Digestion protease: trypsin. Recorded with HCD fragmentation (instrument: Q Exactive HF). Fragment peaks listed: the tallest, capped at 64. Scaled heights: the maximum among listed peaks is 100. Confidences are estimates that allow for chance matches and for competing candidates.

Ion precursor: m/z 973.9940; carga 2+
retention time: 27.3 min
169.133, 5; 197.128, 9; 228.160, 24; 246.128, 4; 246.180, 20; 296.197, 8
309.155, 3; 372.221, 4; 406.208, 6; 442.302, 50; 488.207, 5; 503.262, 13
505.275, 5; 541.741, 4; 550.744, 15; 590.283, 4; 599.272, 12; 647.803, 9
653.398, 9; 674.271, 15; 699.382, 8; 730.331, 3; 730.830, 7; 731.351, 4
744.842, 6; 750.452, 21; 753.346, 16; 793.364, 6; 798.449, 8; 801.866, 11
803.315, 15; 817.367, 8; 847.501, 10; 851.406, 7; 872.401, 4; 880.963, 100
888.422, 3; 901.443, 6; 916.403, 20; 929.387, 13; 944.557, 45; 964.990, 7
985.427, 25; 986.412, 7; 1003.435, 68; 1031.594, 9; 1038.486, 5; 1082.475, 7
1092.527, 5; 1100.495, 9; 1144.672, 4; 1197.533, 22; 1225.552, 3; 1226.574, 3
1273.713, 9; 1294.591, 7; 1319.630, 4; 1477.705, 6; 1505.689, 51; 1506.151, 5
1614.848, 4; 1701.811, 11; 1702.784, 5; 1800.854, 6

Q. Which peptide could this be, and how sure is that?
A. ADSREDEISPPPPNPVVK
Estimated probability: 99%

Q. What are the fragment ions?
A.
169.13,int(PV-CO)
197.13,int(PV)
246.18,y2
296.20,int(PVV)
309.16,int(PPN)
406.21,int(PPPN)
442.30,y4
488.21,int(DSRE)
503.26,int(PPPPN)
505.28,int(PPNPV)
541.74,b10-H2O^2
550.74,b10^2
599.27,b11^2
647.80,b12^2
653.40,y6
674.27,b6
744.84,b14-NH3^2
750.45,y7
753.35,b14^2
793.36,b15-NH3^2
801.87,b15^2
803.32,b7
847.50,y8
851.41,b16^2
880.96,y16^2
916.40,b8
944.56,y9
964.99,prec-H2O^2
985.43,b9-H2O
986.41,b9-NH3
1003.44,b9
1031.59,y10
1082.48,b10-H2O
1100.50,b10
1144.67,y11
1197.53,b11
1273.71,y12
1294.59,b12
1505.69,b14
1701.81,b16
1800.85,b17